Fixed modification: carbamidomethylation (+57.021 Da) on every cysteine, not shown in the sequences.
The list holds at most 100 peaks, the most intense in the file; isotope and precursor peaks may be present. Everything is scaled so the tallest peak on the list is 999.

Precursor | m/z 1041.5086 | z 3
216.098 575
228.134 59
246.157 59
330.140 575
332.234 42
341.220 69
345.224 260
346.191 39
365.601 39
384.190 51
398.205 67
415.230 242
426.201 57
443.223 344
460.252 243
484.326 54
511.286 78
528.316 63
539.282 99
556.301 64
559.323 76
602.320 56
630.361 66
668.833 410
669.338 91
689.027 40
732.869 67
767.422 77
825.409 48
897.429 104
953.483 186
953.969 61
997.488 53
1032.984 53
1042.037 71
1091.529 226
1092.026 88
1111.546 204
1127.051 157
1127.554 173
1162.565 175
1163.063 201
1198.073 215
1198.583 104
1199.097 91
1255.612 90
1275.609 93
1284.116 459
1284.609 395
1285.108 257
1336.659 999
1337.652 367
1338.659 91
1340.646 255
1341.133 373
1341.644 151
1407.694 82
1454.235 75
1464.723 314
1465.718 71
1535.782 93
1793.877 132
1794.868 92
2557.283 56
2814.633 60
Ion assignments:
| m/z | ion |
|---|---|
| 1336.659 | y13 |
| 330.140 | b3 |
| 216.098 | b2 |
| 1284.116 | y28++ |
| 668.833 | y13++ |
| 1284.609 | y28++ isotope |
| 1337.652 | y13 isotope |
| 443.223 | b4 |
| 1464.723 | y15 |
| 345.224 | y3 |
| 1285.108 | y28++ 2nd isotope |
| 1340.646 | y29++ |
| 460.252 | y4 |
| 415.230 | a4 |
| 1091.529 | y23++ |
| 1198.073 | y26++ |
| 1111.546 | y11 |
| 1163.063 | y25++ isotope |
| 953.483 | y9 |
| 1162.565 | y25++ |
| 1127.554 | y24++ isotope |
| 1127.051 | y24++ |
| 1793.877 | y19 |
| 897.429 | y19++ |
| 1198.583 | y26++ isotope |
| 539.282 | b5-NH3 |
| 1535.782 | y16 |
| 1275.609 | y28-NH3++ |
| 1794.868 | y19 isotope |
| 1338.659 | y13 2nd isotope |
| 669.338 | y13++ isotope |
| 1255.612 | y27++ |
| 1092.026 | y23++ isotope |
| 1407.694 | y14 |
| 767.422 | y7 |
| 559.323 | y5 |
| 1454.235 | y31++ |
| 1465.718 | y15 isotope |
| 341.220 | internal-NLL |
| 732.869 | y15++ |
| 630.361 | y6 |
| 556.301 | b5 |
| 528.316 | a5 |
| 953.969 | y20++ |
| 246.157 | y2 |
| 228.134 | internal-NL |
| 426.201 | b4-NH3 |
| 997.488 | y21++ |
| 384.190 | internal-PQGT |
| 825.409 | y17++ |
Suggested sequence: SQNLLGDAAATSSLGSNAGAPQGTGEHAVDVAR
Assignment confidence: 0.99
PTMs: none; Molecular formula: C127H208N42O50; Intensity explained: 88%; Bonds covered: 25 of 32; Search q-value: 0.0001; Measured neutral mass: 3121.504 Da

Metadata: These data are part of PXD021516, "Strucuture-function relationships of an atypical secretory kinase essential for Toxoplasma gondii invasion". Source organism: Toxoplasma gondii GT1. Toxoplasma gondii tachyzoites with the rhoptry kinase RON13 knocked down were compared with parental parasites. RON4 was immunoprecipitated and analysed by mass spectrometry to study the RON complex. The study aims to show how RON13 affects phosphorylation and invasion. The peptides come from proteins digested with trypsin. Spectrometer: Q Exactive Plus.